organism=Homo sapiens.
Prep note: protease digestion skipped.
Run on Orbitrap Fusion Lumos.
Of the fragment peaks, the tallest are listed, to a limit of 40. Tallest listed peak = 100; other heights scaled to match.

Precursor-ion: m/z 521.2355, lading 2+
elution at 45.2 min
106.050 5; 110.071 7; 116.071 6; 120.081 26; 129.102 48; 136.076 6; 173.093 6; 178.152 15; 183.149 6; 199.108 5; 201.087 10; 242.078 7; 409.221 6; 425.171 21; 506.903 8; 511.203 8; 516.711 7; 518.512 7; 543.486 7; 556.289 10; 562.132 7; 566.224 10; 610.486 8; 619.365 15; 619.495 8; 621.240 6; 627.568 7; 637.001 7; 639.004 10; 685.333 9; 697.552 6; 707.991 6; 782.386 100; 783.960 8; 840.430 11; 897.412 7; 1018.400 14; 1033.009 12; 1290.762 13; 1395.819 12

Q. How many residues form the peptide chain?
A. 9 residues in total.

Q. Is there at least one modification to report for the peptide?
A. No modifications to list.

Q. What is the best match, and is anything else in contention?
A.
1. GSDPEFARY 99%

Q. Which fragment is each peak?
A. 409.221 [y3], 556.289 [y4], 685.333 [y5], 782.386 [y6], 897.412 [y7], 242.078 [b3-H2O], 120.081 [immonium F], 136.076 [immonium Y]